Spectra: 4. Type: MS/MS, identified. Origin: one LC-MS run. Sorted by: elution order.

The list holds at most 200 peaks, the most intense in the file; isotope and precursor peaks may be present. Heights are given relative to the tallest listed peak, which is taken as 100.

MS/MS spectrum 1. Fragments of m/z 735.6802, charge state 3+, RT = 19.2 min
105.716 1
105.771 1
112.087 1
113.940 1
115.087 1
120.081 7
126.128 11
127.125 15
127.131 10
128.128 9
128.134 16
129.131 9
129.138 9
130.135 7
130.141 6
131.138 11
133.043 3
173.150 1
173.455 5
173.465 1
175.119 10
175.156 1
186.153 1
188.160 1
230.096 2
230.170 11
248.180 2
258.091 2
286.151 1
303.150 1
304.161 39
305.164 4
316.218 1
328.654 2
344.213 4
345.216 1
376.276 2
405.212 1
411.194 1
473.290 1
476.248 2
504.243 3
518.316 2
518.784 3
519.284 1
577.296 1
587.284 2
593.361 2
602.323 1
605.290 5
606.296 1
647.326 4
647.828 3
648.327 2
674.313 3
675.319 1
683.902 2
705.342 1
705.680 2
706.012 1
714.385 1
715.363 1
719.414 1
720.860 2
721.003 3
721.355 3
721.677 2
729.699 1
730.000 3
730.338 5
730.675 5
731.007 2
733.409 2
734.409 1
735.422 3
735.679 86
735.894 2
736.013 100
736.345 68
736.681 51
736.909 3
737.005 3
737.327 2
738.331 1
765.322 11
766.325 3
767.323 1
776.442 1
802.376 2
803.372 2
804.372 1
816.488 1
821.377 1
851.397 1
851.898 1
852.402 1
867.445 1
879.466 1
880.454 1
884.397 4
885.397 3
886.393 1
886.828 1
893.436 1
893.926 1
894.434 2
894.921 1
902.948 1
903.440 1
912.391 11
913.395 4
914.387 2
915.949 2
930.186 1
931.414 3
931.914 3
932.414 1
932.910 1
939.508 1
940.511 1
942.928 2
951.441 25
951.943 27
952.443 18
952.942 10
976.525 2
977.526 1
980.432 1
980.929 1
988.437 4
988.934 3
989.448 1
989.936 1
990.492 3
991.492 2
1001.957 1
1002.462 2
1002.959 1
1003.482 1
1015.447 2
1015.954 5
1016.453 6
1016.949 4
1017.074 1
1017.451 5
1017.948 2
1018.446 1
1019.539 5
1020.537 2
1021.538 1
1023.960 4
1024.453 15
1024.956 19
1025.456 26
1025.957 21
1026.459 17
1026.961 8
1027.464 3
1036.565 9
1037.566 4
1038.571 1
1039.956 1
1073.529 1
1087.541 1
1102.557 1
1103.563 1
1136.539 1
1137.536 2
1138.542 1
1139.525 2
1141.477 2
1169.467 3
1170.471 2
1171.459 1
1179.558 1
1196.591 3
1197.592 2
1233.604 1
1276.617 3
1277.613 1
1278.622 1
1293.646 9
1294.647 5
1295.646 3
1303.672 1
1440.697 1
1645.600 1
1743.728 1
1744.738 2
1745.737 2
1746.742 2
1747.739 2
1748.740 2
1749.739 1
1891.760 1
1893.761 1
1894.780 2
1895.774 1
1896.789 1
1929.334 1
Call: (tmt)-NC(cam)TC(cam)FPC(cam)PYK(tmt)DER, 0.99
Elemental formula: C88[13C]8H147N23[15N]2O28S3; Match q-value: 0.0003; Measured neutral mass: 2204.019 Da; Order taken from the database: none
Fragment ions: [(112.087, "imm R-NH3"), (120.081, "imm F"), (126.128, "reporter ion"), (127.125, "reporter ion"), (127.131, "reporter ion"), (128.128, "reporter ion"), (128.134, "reporter ion"), (129.131, "reporter ion"), (129.138, "reporter ion"), (130.135, "reporter ion"), (130.141, "reporter ion"), (131.138, "reporter ion"), (133.043, "imm C(cam)"), (175.119, "y1"), (230.096, "int. PC(cam)-CO"), (230.170, "whole tag"), (258.091, "int. PC(cam)"), (286.151, "y2-H2O"), (304.161, "y2"), (305.164, "y2 M+1"), (316.218, "a1"), (344.213, "b1"), (345.216, "b1 M+1"), (473.290, "int. K(tmt)D"), (476.248, "a2"), (504.243, "b2"), (518.784, "y6²⁺"), (519.284, "y6²⁺ M+1"), (577.296, "a3"), (587.284, "b3-H2O"), (605.290, "b3"), (606.296, "b3 M+1"), (647.326, "y8²⁺"), (647.828, "y8²⁺ M+1"), (648.327, "y8²⁺ M+2"), (720.860, "y9²⁺"), (730.000, "p-NH3³⁺"), (730.338, "p-NH3³⁺ M+1"), (730.675, "p-NH3³⁺ M+2"), (731.007, "p-NH3³⁺ M+3"), (733.409, "int. PYK(tmt)D"), (734.409, "int. PYK(tmt)D M+1"), (735.679, "p³⁺"), (736.013, "p³⁺ M+1"), (736.345, "p³⁺ M+2"), (736.681, "p³⁺ M+3"), (737.327, "a4"), (738.331, "a4 M+1"), (765.322, "b4"), (766.325, "b4 M+1"), (767.323, "b4 M+2"), (776.442, "y4"), (851.397, "y11²⁺"), (851.898, "y11²⁺ M+1"), (852.402, "y11²⁺ M+2"), (884.397, "a5"), (885.397, "a5 M+1"), (886.393, "a5 M+2"), (893.926, "b10²⁺"), (894.434, "b10²⁺ M+1"), (912.391, "b5"), (913.395, "b5 M+1"), (931.414, "y12²⁺"), (931.914, "y12²⁺ M+1"), (932.414, "y12²⁺ M+2"), (932.910, "y12²⁺ M+3"), (939.508, "y5"), (940.511, "y5 M+1"), (942.928, "b11-NH3²⁺"), (951.441, "b11²⁺"), (951.943, "b11²⁺ M+1"), (952.443, "b11²⁺ M+2"), (952.942, "b11²⁺ M+3"), (990.492, "int. PC(cam)PYK(tmt)D"), (991.492, "int. PC(cam)PYK(tmt)D M+1"), (1015.954, "b12²⁺"), (1016.453, "b12²⁺ M+1"), (1016.949, "b12²⁺ M+2"), (1017.451, "b12²⁺ M+3"), (1019.539, "y6-NH3"), (1020.537, "y6-NH3 M+1"), (1021.538, "y6-NH3 M+2"), (1036.565, "y6"), (1037.566, "y6 M+1"), (1038.571, "y6 M+2"), (1141.477, "a7"), (1169.467, "b7"), (1170.471, "b7 M+1"), (1179.558, "y7-NH3"), (1196.591, "y7"), (1197.592, "y7 M+1"), (1276.617, "y8-NH3"), (1277.613, "y8-NH3 M+1"), (1278.622, "y8-NH3 M+2"), (1293.646, "y8"), (1294.647, "y8 M+1"), (1295.646, "y8 M+2")]

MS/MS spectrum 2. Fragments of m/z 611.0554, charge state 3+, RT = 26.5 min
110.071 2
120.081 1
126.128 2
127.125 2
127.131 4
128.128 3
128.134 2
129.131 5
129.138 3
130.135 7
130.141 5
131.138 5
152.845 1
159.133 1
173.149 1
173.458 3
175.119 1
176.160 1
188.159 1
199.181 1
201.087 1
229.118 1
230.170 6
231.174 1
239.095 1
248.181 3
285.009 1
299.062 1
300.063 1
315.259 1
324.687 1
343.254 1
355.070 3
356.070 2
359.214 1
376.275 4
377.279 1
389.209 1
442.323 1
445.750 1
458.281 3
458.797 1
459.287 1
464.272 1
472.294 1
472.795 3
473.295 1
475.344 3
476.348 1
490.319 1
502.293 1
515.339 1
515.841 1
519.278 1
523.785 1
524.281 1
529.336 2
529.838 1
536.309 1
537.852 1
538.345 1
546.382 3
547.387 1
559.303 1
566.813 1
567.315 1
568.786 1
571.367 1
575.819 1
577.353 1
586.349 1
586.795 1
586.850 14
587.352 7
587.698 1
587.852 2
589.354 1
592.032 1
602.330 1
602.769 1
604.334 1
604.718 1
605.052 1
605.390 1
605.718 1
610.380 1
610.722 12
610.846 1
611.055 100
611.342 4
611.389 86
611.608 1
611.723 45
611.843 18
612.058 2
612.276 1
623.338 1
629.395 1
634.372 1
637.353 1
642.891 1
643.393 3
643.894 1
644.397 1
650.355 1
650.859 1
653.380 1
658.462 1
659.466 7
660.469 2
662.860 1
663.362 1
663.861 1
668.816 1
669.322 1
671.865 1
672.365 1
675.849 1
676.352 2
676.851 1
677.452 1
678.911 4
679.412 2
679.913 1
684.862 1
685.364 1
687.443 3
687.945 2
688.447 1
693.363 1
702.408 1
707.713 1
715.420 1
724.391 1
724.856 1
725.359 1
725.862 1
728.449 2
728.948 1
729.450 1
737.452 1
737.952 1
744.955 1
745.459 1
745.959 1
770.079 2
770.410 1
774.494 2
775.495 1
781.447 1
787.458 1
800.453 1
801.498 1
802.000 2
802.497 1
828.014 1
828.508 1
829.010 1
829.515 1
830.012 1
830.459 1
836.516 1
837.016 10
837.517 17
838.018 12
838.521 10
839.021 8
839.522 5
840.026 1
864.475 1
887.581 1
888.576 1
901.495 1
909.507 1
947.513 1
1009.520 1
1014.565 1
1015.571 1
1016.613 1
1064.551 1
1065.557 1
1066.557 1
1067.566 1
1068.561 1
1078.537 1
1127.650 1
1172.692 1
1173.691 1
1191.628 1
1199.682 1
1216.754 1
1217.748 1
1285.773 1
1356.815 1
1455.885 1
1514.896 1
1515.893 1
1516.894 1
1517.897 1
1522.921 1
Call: (tmt)-LDK(tmt)ELDLAVK(tmt), 0.99
Elemental formula: C75[13C]12H150N15[15N]3O23; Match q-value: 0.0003; Measured neutral mass: 1830.144 Da; Order taken from the database: none
Fragment ions: [(126.128, "reporter ion"), (127.125, "reporter ion"), (127.131, "reporter ion"), (128.128, "reporter ion"), (128.134, "reporter ion"), (129.131, "reporter ion"), (129.138, "reporter ion"), (130.135, "reporter ion"), (130.141, "reporter ion"), (131.138, "reporter ion"), (230.170, "whole tag"), (231.174, "whole tag M+1"), (315.259, "a1"), (343.254, "b1"), (376.275, "y1"), (377.279, "y1 M+1"), (458.281, "b2"), (459.287, "b2 M+1"), (472.795, "b4²⁺"), (473.295, "b4²⁺ M+1"), (475.344, "y2"), (476.348, "y2 M+1"), (529.336, "b5²⁺"), (529.838, "b5²⁺ M+1"), (546.382, "y3"), (547.387, "y3 M+1"), (586.850, "b6²⁺"), (587.352, "b6²⁺ M+1"), (587.852, "b6²⁺ M+2"), (605.052, "p-H2O³⁺"), (605.390, "p-H2O³⁺ M+1"), (611.055, "p³⁺"), (611.389, "p³⁺ M+1"), (611.723, "p³⁺ M+2"), (612.058, "p³⁺ M+3"), (643.393, "b7²⁺"), (643.894, "b7²⁺ M+1"), (644.397, "b7²⁺ M+2"), (659.466, "y4"), (660.469, "y4 M+1"), (678.911, "b8²⁺"), (679.412, "b8²⁺ M+1"), (679.913, "b8²⁺ M+2"), (687.443, "y8²⁺"), (687.945, "y8²⁺ M+1"), (688.447, "y8²⁺ M+2"), (715.420, "int. DK(tmt)EL"), (728.449, "b9²⁺"), (728.948, "b9²⁺ M+1"), (729.450, "b9²⁺ M+2"), (744.955, "y9²⁺"), (745.459, "y9²⁺ M+1"), (745.959, "y9²⁺ M+2"), (774.494, "y5"), (775.495, "y5 M+1"), (887.581, "y6"), (1016.613, "y7"), (1172.692, "b6"), (1173.691, "b6 M+1"), (1285.773, "b7"), (1356.815, "b8"), (1455.885, "b9")]

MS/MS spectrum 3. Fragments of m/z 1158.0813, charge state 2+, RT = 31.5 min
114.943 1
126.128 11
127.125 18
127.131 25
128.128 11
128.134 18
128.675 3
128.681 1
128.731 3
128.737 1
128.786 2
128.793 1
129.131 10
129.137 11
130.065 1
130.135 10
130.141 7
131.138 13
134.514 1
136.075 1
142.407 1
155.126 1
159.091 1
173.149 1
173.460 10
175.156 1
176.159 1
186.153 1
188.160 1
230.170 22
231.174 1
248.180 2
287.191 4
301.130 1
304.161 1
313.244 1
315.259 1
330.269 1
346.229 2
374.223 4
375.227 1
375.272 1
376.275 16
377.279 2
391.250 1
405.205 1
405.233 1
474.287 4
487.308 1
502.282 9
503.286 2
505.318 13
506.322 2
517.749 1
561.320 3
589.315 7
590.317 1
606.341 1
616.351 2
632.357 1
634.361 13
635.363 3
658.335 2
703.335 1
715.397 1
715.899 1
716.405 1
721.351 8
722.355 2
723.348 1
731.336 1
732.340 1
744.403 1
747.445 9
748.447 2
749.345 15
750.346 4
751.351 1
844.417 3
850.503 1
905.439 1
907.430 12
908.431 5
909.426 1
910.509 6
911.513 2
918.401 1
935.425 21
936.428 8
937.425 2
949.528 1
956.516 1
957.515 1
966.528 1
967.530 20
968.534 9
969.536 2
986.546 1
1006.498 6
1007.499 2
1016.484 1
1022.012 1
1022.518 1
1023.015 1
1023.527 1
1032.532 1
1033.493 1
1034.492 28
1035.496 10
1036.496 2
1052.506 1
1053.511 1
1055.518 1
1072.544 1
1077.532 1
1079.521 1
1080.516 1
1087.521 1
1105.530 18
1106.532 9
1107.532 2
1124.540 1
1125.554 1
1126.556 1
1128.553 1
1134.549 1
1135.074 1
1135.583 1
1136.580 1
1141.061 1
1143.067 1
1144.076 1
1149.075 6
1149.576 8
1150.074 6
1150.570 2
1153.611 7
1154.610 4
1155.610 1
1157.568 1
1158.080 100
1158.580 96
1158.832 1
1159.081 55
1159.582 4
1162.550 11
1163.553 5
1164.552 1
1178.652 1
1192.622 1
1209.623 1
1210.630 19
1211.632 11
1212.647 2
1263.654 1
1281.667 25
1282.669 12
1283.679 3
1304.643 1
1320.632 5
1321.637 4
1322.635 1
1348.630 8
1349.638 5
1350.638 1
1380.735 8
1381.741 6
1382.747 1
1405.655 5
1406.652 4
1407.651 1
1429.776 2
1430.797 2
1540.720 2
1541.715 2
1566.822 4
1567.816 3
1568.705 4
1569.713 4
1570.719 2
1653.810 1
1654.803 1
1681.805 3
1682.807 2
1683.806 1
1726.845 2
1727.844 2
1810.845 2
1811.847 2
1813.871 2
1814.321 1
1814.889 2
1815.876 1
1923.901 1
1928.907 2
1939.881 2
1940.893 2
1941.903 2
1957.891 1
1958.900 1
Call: (tmt)-GSQSC(cam)WVAGWGYIEEK(tmt), 0.99
Elemental formula: C99[13C]8H157N23[15N]2O30S; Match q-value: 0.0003; Measured neutral mass: 2314.148 Da; Order taken from the database: none
Fragment ions: [(126.128, "reporter ion"), (127.125, "reporter ion"), (127.131, "reporter ion"), (128.128, "reporter ion"), (128.134, "reporter ion"), (129.131, "reporter ion"), (129.137, "reporter ion"), (130.135, "reporter ion"), (130.141, "reporter ion"), (131.138, "reporter ion"), (136.075, "imm Y"), (159.091, "imm W"), (230.170, "whole tag"), (231.174, "whole tag M+1"), (287.191, "b1"), (301.130, "int. GWG"), (346.229, "a2"), (374.223, "b2"), (375.227, "b2 M+1"), (376.275, "y1"), (377.279, "y1 M+1"), (474.287, "a3"), (487.308, "y2-H2O"), (502.282, "b3"), (503.286, "b3 M+1"), (505.318, "y2"), (506.322, "y2 M+1"), (561.320, "a4"), (589.315, "b4"), (590.317, "b4 M+1"), (616.351, "y3-H2O"), (634.361, "y3"), (635.363, "y3 M+1"), (721.351, "a5"), (722.355, "a5 M+1"), (731.336, "b5-H2O"), (732.340, "b5-H2O M+1"), (747.445, "y4"), (748.447, "y4 M+1"), (749.345, "b5"), (750.346, "b5 M+1"), (751.351, "b5 M+2"), (907.430, "a6"), (908.431, "a6 M+1"), (909.426, "a6 M+2"), (910.509, "y5"), (911.513, "y5 M+1"), (918.401, "b6-NH3"), (935.425, "b6"), (936.428, "b6 M+1"), (937.425, "b6 M+2"), (949.528, "y6-H2O"), (967.530, "y6"), (968.534, "y6 M+1"), (969.536, "y6 M+2"), (1006.498, "a7"), (1007.499, "a7 M+1"), (1016.484, "b7-H2O"), (1034.492, "b7"), (1035.496, "b7 M+1"), (1036.496, "b7 M+2"), (1077.532, "a8"), (1087.521, "b8-H2O"), (1105.530, "b8"), (1106.532, "b8 M+1"), (1107.532, "b8 M+2"), (1134.549, "a9"), (1149.075, "p-H2O²⁺"), (1149.576, "p-H2O²⁺ M+1"), (1150.074, "p-H2O²⁺ M+2"), (1150.570, "p-H2O²⁺ M+3"), (1153.611, "y7"), (1154.610, "y7 M+1"), (1155.610, "y7 M+2"), (1158.080, "p²⁺"), (1158.580, "p²⁺ M+1"), (1159.081, "p²⁺ M+2"), (1159.582, "p²⁺ M+3"), (1162.550, "b9"), (1163.553, "b9 M+1"), (1164.552, "b9 M+2"), (1192.622, "y8-H2O"), (1210.630, "y8"), (1211.632, "y8 M+1"), (1263.654, "y9-H2O"), (1281.667, "y9"), (1282.669, "y9 M+1"), (1283.679, "y9 M+2"), (1320.632, "a10"), (1321.637, "a10 M+1"), (1322.635, "a10 M+2"), (1348.630, "b10"), (1349.638, "b10 M+1"), (1350.638, "b10 M+2"), (1380.735, "y10"), (1381.741, "y10 M+1"), (1382.747, "y10 M+2"), (1405.655, "b11"), (1406.652, "b11 M+1"), (1407.651, "b11 M+2"), (1540.720, "a12"), (1541.715, "a12 M+1"), (1566.822, "y11"), (1567.816, "y11 M+1"), (1568.705, "b12"), (1569.713, "b12 M+1"), (1570.719, "b12 M+2"), (1653.810, "a13"), (1654.803, "a13 M+1"), (1681.805, "b13"), (1682.807, "b13 M+1"), (1683.806, "b13 M+2"), (1726.845, "y12"), (1727.844, "y12 M+1"), (1810.845, "b14"), (1811.847, "b14 M+1"), (1813.871, "y13"), (1814.889, "y13 M+1"), (1939.881, "b15"), (1940.893, "b15 M+1"), (1941.903, "b15 M+2")]

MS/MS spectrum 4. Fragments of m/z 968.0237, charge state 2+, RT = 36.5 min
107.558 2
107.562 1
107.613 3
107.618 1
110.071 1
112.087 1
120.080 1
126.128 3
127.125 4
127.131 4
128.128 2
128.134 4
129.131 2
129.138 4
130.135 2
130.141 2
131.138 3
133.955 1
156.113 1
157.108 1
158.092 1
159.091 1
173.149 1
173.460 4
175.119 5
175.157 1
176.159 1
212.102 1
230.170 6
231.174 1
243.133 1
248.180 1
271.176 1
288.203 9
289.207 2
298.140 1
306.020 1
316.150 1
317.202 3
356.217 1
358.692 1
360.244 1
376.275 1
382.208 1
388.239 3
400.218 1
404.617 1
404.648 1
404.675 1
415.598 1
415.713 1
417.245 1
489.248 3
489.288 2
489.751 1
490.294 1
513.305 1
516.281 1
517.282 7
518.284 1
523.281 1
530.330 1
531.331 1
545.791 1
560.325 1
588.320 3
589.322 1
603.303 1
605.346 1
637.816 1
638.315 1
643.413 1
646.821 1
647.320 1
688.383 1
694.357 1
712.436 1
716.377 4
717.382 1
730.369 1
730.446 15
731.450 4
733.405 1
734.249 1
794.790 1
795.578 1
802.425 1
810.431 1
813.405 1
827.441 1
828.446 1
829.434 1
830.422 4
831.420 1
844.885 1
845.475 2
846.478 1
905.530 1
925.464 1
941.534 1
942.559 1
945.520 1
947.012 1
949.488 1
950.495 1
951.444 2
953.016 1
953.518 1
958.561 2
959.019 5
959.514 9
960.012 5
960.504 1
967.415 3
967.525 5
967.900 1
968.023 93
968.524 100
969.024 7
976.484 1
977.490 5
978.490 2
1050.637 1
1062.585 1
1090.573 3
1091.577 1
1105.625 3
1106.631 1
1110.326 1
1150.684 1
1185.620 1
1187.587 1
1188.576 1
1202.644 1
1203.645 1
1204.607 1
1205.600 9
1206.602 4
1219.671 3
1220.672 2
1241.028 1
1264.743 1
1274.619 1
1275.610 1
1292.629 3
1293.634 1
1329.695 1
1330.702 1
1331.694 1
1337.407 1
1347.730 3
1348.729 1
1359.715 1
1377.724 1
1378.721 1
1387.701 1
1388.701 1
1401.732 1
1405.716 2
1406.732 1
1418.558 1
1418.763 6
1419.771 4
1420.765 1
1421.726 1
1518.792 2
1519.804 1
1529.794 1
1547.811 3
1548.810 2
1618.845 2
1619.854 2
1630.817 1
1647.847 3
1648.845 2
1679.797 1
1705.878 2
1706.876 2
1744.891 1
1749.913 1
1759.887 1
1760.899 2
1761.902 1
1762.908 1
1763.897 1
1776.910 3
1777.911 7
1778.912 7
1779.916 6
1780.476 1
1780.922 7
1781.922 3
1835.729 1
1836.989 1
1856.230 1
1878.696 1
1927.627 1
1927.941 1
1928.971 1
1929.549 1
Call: (tmt)-SAEAQNFIDSLIELR, 0.99
Elemental formula: C82[13C]4H140N21[15N]O28; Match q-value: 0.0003; Measured neutral mass: 1934.033 Da; Order taken from the database: none
Fragment ions: [(112.087, "imm R-NH3"), (120.080, "imm F"), (126.128, "reporter ion"), (127.125, "reporter ion"), (127.131, "reporter ion"), (128.128, "reporter ion"), (128.134, "reporter ion"), (129.131, "reporter ion"), (129.138, "reporter ion"), (130.135, "reporter ion"), (130.141, "reporter ion"), (131.138, "reporter ion"), (157.108, "y1-H2O"), (158.092, "y1-NH3"), (175.119, "y1"), (230.170, "whole tag"), (231.174, "whole tag M+1"), (243.133, "int. IE"), (271.176, "y2-NH3"), (288.203, "y2"), (289.207, "y2 M+1"), (298.140, "int. IDS-H2O"), (316.150, "int. IDS"), (317.202, "b1"), (356.217, "int. LIE"), (360.244, "a2"), (388.239, "b2"), (400.218, "y3-NH3"), (417.245, "y3"), (489.288, "a3"), (490.294, "a3 M+1"), (513.305, "y4-NH3"), (517.282, "b3"), (518.284, "b3 M+1"), (530.330, "y4"), (531.331, "y4 M+1"), (560.325, "a4"), (588.320, "b4"), (589.322, "b4 M+1"), (643.413, "y5"), (688.383, "a5"), (712.436, "y6-H2O"), (716.377, "b5"), (717.382, "b5 M+1"), (730.446, "y6"), (731.450, "y6 M+1"), (802.425, "a6"), (830.422, "b6"), (831.420, "b6 M+1"), (845.475, "y7"), (846.478, "y7 M+1"), (941.534, "y8-NH3"), (949.488, "a7"), (950.495, "a7 M+1"), (958.561, "y8"), (959.019, "p-H2O²⁺"), (959.514, "p-NH3²⁺"), (960.012, "p-NH3²⁺ M+1"), (968.023, "p²⁺"), (968.524, "p²⁺ M+1"), (969.024, "p²⁺ M+2"), (977.490, "b7"), (978.490, "b7 M+1"), (1062.585, "a8"), (1090.573, "b8"), (1091.577, "b8 M+1"), (1105.625, "y9"), (1106.631, "y9 M+1"), (1187.587, "b9-H2O"), (1188.576, "b9-NH3"), (1202.644, "y10-NH3"), (1203.645, "y10-NH3 M+1"), (1205.600, "b9"), (1206.602, "b9 M+1"), (1219.671, "y10"), (1220.672, "y10 M+1"), (1274.619, "b10-H2O"), (1292.629, "b10"), (1293.634, "b10 M+1"), (1330.702, "y11-NH3"), (1331.694, "y11-NH3 M+1"), (1347.730, "y11"), (1348.729, "y11 M+1"), (1377.724, "a11"), (1378.721, "a11 M+1"), (1387.701, "b11-H2O"), (1388.701, "b11-H2O M+1"), (1401.732, "y12-NH3"), (1405.716, "b11"), (1418.763, "y12"), (1419.771, "y12 M+1"), (1420.765, "y12 M+2"), (1518.792, "b12"), (1519.804, "b12 M+1"), (1529.794, "y13-H2O"), (1547.811, "y13"), (1548.810, "y13 M+1"), (1618.845, "y14"), (1619.854, "a13"), (1630.817, "b13-NH3"), (1647.847, "b13"), (1648.845, "b13 M+1")]

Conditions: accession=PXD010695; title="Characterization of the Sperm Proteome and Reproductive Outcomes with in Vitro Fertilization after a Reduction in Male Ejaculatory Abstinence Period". The biological material was derived from Homo sapiens. Sample conditions: material: sperm from semen; clinical group: normal. The peptides result from digestion with trypsin. Acquired on Orbitrap Fusion with HCD.